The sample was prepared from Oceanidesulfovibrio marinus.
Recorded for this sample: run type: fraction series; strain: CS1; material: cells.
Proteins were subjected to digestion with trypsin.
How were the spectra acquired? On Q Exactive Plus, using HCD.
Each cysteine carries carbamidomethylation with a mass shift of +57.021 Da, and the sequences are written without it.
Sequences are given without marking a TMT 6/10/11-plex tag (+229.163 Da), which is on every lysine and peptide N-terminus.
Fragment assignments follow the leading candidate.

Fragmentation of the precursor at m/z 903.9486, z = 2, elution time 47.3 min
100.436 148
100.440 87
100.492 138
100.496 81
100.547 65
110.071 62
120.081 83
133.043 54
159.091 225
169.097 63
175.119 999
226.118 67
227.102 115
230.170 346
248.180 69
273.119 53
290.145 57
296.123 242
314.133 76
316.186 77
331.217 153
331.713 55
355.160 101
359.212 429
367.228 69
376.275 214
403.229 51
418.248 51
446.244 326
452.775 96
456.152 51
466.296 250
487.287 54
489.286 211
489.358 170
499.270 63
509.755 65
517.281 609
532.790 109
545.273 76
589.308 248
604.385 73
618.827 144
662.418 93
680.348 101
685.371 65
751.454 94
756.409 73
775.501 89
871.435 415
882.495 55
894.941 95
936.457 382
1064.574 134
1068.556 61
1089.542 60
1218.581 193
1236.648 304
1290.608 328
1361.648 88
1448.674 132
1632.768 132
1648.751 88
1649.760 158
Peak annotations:
175.12: y1+ +R
290.15: y2+ +D
403.23: y3+ +I
589.31: y4+ +W
936.46: y7+ +FAE
1290.61: y11+
1361.65: y12+ +A
1448.67: y13+ +S
359.21: b1+ +E
446.24: b2+ +S
517.28: b3+ +A
685.37: b5+ +PA
756.41: b6+ +A
871.44: b7+ +D
1089.54: b9+ +FA
1218.58: b10+ +E
1632.77: b13+ +WID
273.12: y2-NH3+
499.27: b3-H2O+
331.22: a1+
418.25: a2+
489.29: a3+
894.94: prec-H2O++
169.10: AP internal
355.16: PAAD internal
120.08: immonium F
159.09: immonium W
230.17: tag ion
Proposed peptide: ESAPAADFAEWIDR (prob. 0.99)
PTMs: only the fixed ones
Molecular formula: C78[13C]4H120N19[15N]O26
Intensity explained: 61%
Bond coverage: 11 of 13
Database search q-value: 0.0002
Observed mass: 1805.883 Da
Order taken from the database: P4-A5, F8-A9
Probably mixed in: HVPVIECPESVPAGEMFDIK (3+), giving y1+ 376.28, b2+ 466.30, y2+ 489.36, y3+ 604.39, b4+ 662.42, y4+ 751.45, b5+ 775.50, y5+ 882.50, b7+ 1064.57, y7+ 1068.56, y9+ 1236.65